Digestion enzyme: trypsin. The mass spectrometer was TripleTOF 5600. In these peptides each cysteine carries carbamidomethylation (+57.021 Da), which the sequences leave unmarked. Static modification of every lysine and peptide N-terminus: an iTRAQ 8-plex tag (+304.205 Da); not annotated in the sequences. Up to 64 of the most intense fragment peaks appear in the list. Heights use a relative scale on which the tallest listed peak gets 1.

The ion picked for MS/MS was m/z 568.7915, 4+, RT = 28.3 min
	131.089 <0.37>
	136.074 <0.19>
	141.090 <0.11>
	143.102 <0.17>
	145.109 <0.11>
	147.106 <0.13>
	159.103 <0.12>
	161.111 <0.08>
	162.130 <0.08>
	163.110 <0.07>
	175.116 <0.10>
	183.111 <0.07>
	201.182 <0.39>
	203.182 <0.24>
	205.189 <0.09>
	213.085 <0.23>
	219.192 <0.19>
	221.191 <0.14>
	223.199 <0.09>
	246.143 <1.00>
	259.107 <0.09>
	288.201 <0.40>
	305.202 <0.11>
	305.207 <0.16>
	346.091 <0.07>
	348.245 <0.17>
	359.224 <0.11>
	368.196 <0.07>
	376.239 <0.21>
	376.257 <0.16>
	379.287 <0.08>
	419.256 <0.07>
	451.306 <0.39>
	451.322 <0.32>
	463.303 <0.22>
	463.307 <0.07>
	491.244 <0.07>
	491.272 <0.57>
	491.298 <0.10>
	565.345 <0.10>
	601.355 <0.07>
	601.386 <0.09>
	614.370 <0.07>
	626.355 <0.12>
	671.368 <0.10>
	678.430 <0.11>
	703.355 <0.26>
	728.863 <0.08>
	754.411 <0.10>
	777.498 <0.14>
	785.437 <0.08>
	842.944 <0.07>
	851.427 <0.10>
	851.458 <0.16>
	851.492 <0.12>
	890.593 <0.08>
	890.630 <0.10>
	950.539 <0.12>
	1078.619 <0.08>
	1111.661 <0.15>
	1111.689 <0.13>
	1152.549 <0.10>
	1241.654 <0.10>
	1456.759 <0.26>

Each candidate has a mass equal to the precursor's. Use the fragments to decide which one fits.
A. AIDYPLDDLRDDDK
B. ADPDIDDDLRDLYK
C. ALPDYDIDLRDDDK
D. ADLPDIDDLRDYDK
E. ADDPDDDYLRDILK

Answer: B

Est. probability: 99%
Peak identities: y1+ 451.322, y2+ 614.370, y6+ 1111.689, y8++ 671.368, y9+ 1456.759, y10++ 785.437, y11++ 842.944, b1+ 376.257, b2+ 491.272, b4+ 703.355, DDD internal 346.091, immonium Y 136.074